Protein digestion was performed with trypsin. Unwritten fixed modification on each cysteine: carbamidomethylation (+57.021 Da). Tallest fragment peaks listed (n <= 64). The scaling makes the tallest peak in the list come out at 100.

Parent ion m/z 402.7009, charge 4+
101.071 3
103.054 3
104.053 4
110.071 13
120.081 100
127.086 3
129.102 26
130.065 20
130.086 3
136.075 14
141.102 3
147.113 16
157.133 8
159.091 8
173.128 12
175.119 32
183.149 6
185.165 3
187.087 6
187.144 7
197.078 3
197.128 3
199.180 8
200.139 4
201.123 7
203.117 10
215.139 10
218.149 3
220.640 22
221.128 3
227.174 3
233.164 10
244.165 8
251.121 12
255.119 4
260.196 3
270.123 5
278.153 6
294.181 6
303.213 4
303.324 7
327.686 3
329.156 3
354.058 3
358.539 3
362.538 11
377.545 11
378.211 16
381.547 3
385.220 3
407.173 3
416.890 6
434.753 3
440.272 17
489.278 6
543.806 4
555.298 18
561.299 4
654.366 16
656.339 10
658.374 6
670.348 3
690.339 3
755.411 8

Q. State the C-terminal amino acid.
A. Arginine, written R.

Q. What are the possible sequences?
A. FMQWM[Oxidation]LTVDHKR
Certainty: 0.90
Close rivals: FM[Oxidation]QWMLTVDHKR [0.10]
The site of the modification is ambiguous.

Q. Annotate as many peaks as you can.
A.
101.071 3 imm. Q
103.054 3 none
104.053 4 imm. M
110.071 13 imm. H
120.081 100 imm. F
127.086 3 none
129.102 26 none
130.065 20 none
130.086 3 none
136.075 14 none
141.102 3 none
147.113 16 none
157.133 8 none
159.091 8 imm. W
173.128 12 internal-TV-CO
175.119 32 y1
183.149 6 none
185.165 3 none
187.087 6 none
187.144 7 internal-LT-CO
197.078 3 none
197.128 3 internal-LT-H2O
199.180 8 none
200.139 4 none
201.123 7 internal-TV
203.117 10 none
215.139 10 internal-LT
218.149 3 none
220.640 22 y3++
221.128 3 none
227.174 3 none
233.164 10 none
244.165 8 none
251.121 12 a2
255.119 4 none
260.196 3 none
270.123 5 none
278.153 6 y4++
294.181 6 none
303.213 4 y2
303.324 7 none
327.686 3 y5++
329.156 3 none
354.058 3 none
358.539 3 none
362.538 11 none
377.545 11 none
378.211 16 y6++
381.547 3 none
385.220 3 none
407.173 3 b3
416.890 6 none
434.753 3 y7++
440.272 17 y3
489.278 6 none
543.806 4 none
555.298 18 y4
561.299 4 none
654.366 16 y5
656.339 10 y10-H2O++
658.374 6 none
670.348 3 none
690.339 3 none
755.411 8 y6

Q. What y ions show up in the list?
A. y1, y2, y3, y4, y5, y6 and y7.

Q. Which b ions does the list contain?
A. b3.